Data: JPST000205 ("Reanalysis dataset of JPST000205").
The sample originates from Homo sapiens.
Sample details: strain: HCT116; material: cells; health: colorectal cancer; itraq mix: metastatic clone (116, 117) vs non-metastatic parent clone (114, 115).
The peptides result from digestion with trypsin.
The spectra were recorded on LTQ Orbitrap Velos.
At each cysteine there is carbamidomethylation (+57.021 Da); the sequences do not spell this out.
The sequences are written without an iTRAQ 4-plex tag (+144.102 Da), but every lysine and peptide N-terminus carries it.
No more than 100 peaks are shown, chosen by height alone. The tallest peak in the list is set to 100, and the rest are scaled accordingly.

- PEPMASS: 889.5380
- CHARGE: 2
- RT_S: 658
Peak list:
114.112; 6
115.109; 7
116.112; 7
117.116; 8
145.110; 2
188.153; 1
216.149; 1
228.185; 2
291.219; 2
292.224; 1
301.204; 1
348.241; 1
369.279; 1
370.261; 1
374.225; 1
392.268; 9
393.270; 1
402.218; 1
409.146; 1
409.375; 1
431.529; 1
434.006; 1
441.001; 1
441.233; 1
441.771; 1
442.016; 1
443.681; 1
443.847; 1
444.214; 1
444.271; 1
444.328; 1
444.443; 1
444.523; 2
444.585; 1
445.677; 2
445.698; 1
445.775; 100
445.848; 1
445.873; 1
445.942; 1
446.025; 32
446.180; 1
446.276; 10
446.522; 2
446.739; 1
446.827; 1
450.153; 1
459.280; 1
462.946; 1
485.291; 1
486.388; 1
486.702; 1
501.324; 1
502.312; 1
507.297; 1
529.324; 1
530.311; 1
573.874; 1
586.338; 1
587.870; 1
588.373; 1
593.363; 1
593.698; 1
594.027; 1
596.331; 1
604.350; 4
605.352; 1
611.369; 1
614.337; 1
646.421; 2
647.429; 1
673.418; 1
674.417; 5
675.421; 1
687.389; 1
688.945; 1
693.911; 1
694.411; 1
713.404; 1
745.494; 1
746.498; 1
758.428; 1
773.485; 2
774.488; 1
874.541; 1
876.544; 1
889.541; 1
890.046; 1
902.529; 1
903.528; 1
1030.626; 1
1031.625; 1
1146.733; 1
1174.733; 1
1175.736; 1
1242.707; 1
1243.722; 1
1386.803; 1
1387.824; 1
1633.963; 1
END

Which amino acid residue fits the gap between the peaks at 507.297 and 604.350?
The gap equals 97.053 and corresponds to proline (P), which has a residue mass of 97.053.

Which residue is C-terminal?
The residue is lysine (K).

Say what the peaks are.
291.219 y1 +K, 392.268 y2 +T, 507.297 y3 +D, 604.350 y4 +P, 876.544 y5 +K, 216.149 b1 +A, 402.218 b3 +GE, 674.417 b4 +K, 773.485 b5 +V, 902.529 b6 +E, 1174.733 b7 +K, 587.870 b7++, 1386.803 b9 +PD, 693.911 b9++, 586.338 y4-H2O, 188.153 a1, 374.225 a3, 646.421 a4, 745.494 a5, 874.541 a6, 1146.733 a7, 889.541 precursor++, 145.110 tag ion, 114.112 reporter, 115.109 reporter, 116.112 reporter, 117.116 reporter, 292.224 y1 isotope, 393.270 y2 isotope, 588.373 b7++ isotope, 605.352 y4 isotope, 647.429 a4 isotope, 675.421 b4 isotope, 694.411 b9++ isotope, 746.498 a5 isotope, 774.488 b5 isotope, 890.046 precursor++ isotope, 903.528 b6 isotope, 1175.736 b7 isotope

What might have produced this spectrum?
{"AGEKVEKPDTK": "90%"}

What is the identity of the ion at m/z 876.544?
The identity of the m/z 876.544 peak is y5: the last 5 residues (KPDTK), charge 1+.

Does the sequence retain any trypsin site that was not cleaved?
The number of missed sites is 1: after K4.

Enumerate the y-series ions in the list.
y1, y2, y3, y4 and y5.

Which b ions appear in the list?
b1, b3, b4, b5, b6, b7 and b9.